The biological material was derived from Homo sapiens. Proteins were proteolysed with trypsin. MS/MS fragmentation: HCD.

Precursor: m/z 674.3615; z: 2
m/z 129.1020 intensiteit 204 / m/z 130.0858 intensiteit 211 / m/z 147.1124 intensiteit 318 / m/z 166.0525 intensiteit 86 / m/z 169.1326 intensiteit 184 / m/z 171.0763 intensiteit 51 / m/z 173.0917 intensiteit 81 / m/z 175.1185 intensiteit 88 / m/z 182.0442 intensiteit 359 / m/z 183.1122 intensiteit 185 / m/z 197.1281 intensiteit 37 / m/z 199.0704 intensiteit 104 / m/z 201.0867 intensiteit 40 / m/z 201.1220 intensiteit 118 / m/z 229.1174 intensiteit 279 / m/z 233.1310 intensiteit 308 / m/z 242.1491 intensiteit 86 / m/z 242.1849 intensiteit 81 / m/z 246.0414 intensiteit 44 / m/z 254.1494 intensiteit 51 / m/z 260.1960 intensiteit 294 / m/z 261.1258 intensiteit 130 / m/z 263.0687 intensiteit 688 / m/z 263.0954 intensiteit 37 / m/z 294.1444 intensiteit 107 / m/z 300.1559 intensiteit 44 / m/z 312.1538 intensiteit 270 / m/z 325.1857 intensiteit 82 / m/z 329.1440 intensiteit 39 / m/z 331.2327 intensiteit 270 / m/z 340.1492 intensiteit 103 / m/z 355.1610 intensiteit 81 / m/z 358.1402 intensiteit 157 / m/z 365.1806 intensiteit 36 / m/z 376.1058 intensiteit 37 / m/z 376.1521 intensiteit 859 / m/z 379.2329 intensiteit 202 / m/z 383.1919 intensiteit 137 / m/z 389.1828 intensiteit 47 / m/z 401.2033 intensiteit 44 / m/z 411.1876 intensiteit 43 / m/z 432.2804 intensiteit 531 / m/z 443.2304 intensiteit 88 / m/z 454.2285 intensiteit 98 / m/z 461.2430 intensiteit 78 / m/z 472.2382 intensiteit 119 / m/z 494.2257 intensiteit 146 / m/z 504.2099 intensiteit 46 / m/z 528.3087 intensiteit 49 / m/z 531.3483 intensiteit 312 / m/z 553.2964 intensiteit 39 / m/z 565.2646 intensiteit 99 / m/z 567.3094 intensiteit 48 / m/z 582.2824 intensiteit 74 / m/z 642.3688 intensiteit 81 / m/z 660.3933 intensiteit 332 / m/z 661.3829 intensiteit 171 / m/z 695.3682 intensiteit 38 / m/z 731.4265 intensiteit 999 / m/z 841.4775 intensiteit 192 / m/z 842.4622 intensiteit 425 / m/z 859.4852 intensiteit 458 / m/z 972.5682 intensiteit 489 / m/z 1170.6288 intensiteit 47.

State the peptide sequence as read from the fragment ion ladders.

The precursor at m/z 674.3615, charge 2+, has a neutral mass of 1346.708 Da.

y series, read from the C-terminus, starting from water plus a proton (19.018):
y1 147.1124: +128.0946 = K
y2 260.1960: +113.0836 = L/I
y3 331.2327: +71.0367 = A
y4 432.2804: +101.0477 = T
y5 531.3483: +99.0679 = V
y6 660.3933: +129.0450 = E
y7 731.4265: +71.0332 = A
y8 859.4852: +128.0587 = Q
y9 972.5682: +113.0830 = L/I
MH+ minus the last y ion: 375.15 = a gap that this step does not resolve

Reading from the N-terminal end, the b series starts at a proton (1.007):
b2 229.1174: +228.1101 = possibly D + L/I, or E + V, or M + P
b3 376.1521: +147.0347 = M(+15.99)

Partial sequence: [228.1101]M(ox)LQAEVTALK. Mass does not tell L from I, so L stands for either.

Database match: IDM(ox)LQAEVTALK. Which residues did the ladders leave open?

ID weighs 228.111, for the gap of 228.1101.
Calculated mass 1346.712 Da; observed 1346.708 Da.

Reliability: 99%
Annotation:
mz,ion
129.1020,y1-H2O
130.0858,y1-NH3
147.1124,y1
173.0917,internal TA
201.0867,internal AE
201.1220,a2
229.1174,b2
233.1310,internal M(ox)L-CO
242.1491,internal LQ
242.1849,y2-H2O
260.1960,y2
261.1258,internal M(ox)L
263.0687,internal DM(ox)
300.1559,internal AEV
312.1538,b3-CH4SO
329.1440,internal QAE
331.2327,y3
358.1402,b3-H2O
376.1521,b3
389.1828,internal M(ox)LQ
401.2033,internal AEVT
432.2804,y4
504.2099,internal DM(ox)LQ
531.3483,y5
553.2964,b5-CH4SO
660.3933,y6
731.4265,y7
841.4775,y8-H2O
842.4622,y8-NH3
859.4852,y8
972.5682,y9
1170.6288,y11-CH4SO